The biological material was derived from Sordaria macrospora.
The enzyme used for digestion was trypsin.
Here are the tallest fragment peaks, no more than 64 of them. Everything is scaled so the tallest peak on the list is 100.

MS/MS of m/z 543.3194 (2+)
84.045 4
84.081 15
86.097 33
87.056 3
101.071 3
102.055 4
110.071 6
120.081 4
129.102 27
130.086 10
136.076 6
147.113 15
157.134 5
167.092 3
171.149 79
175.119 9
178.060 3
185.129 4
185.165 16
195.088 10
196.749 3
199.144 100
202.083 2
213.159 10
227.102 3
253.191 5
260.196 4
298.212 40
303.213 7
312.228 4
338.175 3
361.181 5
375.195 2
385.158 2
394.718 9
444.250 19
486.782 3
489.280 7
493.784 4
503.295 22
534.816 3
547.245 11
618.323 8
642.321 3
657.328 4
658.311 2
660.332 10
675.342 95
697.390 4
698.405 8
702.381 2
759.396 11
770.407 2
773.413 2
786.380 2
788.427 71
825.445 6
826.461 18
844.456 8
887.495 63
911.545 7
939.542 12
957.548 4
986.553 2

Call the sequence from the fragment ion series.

Precursor m/z = 543.3194, charge = 2+, neutral mass = 1084.624 Da.

y ions: C-terminus first, starting mass water plus a proton (19.018):
y1 147.113: +128.095 = K
y2 303.213: +156.100 = R
y4 503.295: +200.082 = tentatively A + E, order unknown
y5 618.323: +115.028 = D
y6 675.342: +57.019 = G
y7 788.427: +113.085 = L/I
y8 887.495: +99.068 = V
y9 986.553: +99.058 = V
Last y -> MH+ (whole peptide): 99.08 = V

b ions: N-terminus first, starting mass one proton (1.007):
b2 199.144: +198.137 = tentatively V + V
b3 298.212: +99.068 = V

From these steps alone: VVVLGD[200.082]RK. I and L are not distinguished.

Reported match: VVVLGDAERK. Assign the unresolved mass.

AE weighs 200.080, for the gap of 200.082.
Peptide mass: 1084.624 Da (calculated).

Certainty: high, 99%
Interpreted peaks: 147.11 [y1+], 303.21 [y2+], 503.30 [y4+], 618.32 [y5+], 675.34 [y6+], 338.18 [y6++], 788.43 [y7+], 394.72 [y7++], 887.50 [y8+], 444.25 [y8++], 986.55 [y9+], 493.78 [y9++], 199.14 [b2+], 298.21 [b3+], 129.10 [y1-H2O+], 130.09 [y1-NH3+], 657.33 [y6-H2O+], 658.31 [y6-NH3+], 171.15 [a2+], 185.17 [internal VL-CO], 213.16 [internal VL], 312.23 [internal VVL], 84.05 [imm. E-H2O], 84.08 [imm. K-NH3], 86.10 [imm. L/I], 102.06 [imm. E]